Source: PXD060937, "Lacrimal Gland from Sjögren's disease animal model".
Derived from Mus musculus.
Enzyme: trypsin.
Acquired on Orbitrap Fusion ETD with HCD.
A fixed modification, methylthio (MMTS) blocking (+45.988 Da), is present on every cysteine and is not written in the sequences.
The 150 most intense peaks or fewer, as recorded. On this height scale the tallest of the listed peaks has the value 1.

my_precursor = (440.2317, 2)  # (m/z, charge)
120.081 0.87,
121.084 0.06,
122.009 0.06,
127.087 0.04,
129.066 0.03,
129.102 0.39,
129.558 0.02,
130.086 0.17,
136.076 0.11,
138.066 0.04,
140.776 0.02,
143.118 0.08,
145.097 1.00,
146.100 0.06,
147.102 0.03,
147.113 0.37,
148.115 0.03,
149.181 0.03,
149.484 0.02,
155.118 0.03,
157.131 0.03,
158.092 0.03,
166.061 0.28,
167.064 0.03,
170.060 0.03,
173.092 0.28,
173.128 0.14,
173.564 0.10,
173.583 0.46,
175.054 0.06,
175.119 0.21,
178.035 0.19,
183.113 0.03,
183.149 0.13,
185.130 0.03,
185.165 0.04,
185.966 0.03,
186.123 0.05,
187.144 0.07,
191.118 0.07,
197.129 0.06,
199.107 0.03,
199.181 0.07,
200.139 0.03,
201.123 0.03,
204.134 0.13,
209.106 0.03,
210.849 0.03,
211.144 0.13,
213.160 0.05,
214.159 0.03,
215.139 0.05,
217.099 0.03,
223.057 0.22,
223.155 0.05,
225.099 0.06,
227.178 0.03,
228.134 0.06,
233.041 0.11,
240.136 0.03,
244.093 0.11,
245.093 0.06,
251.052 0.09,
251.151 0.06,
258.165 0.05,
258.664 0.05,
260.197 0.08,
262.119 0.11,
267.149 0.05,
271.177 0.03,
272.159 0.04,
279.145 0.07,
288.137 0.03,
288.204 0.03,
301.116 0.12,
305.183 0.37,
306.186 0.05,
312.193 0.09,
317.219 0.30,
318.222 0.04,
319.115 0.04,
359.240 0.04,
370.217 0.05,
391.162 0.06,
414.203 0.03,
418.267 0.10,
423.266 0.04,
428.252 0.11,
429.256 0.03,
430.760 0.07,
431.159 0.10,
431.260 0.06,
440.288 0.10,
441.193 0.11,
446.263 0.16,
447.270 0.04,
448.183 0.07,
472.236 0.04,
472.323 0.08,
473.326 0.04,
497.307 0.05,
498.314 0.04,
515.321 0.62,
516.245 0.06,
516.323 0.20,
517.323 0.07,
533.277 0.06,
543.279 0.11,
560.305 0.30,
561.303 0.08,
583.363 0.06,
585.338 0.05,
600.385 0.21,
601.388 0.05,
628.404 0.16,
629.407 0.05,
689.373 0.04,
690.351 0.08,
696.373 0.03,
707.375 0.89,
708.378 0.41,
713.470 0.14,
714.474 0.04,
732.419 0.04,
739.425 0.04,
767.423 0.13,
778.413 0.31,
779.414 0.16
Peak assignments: 147.113 (y1+), 260.197 (y2+), 317.219 (y3+), 446.263 (y4+), 560.305 (y5+), 707.375 (y6+), 778.413 (y7+), 173.092 (b2+), 129.102 (y1-H2O+), 130.086 (y1-NH3+), 428.252 (y4-H2O+), 543.279 (y5-NH3+), 689.373 (y6-H2O+), 690.351 (y6-NH3+), 145.097 (a2+), 301.116 (internal NEG), 391.162 (internal FNE), 448.183 (internal FNEG), 120.081 (Imm-F), 121.084 (Imm-F isotope), 146.100 (a2+ isotope), 148.115 (y1+ isotope), 318.222 (y3+ isotope), 429.256 (y4-H2O+ isotope), 447.270 (y4+ isotope), 708.378 (y6+ isotope), 779.414 (y7+ isotope)
Peptide candidates:
* TAFNEGLK [almost certain]
Mods: none
Chemical formula: C39H62N10O13
Bonds covered: 7 of 7
Measured neutral mass: 878.449 Da
Specificity: one end was not made by the enzyme